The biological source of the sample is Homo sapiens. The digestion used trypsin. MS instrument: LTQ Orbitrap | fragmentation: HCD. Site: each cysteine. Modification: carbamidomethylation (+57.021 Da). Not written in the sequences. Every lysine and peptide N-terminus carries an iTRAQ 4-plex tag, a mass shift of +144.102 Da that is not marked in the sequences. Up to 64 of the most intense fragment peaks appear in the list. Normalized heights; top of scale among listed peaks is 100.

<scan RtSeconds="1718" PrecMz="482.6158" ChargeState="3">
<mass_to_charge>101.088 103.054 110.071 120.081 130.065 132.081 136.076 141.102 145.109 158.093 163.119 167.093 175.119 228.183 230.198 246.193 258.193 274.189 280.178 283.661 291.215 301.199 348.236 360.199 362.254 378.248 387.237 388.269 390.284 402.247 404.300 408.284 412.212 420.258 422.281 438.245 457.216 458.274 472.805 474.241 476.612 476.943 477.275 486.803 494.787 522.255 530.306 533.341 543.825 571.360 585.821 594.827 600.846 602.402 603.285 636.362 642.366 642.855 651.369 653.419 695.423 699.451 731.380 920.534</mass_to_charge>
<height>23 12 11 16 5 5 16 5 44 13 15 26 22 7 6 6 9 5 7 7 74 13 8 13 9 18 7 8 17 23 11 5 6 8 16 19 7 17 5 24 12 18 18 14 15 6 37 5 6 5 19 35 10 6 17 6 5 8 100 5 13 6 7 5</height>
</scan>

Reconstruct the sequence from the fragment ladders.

From precursor m/z 482.6158 and charge 3+, the neutral mass comes to 1444.826 Da.

y-ion series, C-terminus onward, starting at 19.018 (water plus a proton):
y1 175.119: +156.101 = R
y ion 360.199: +185.080 = possibly A + N, or G + Q (order not shown)
y ion 474.241: +114.042 = N
y ion 603.285: +129.044 = E
Remaining mass between the last y ion and MH+: 842.55 = unidentified residues

b ladder (N-terminus first), start = proton (1.007):
b1 258.193: +257.186 = L/I with the terminal +144.10
b2 387.237: +129.044 = E
b3 458.274: +71.037 = A
b4 571.360: +113.086 = L/I

Joining the ladders at b 571.360 and y 603.285: 272.20 = K(+144.10)

These singly charged ions give only part of the sequence: LEALKEN(185.080 Da)R. I and L are not distinguished.

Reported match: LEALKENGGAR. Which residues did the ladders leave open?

Gap 185.080 -> GGA (185.080)
The peptide's calculated mass is 1444.824 Da.

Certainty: 99%
Explained peaks: 145.109 whole tag, 158.093 y1-NH3, 175.119 y1, 230.198 a1, 258.193 b1, 360.199 y4, 387.237 b2, 422.281 b5++, 438.245 y7++, 457.216 y5-NH3, 458.274 b3, 474.241 y5, 476.612 p-H2O+++, 476.943 p-NH3+++, 477.275 p-NH3+++ 13C, 486.803 b6++, 494.787 y8++, 530.306 y9++, 543.825 b7++, 571.360 b4, 585.821 y10-H2O++, 594.827 y10++, 600.846 b9++, 603.285 y6, 636.362 b10++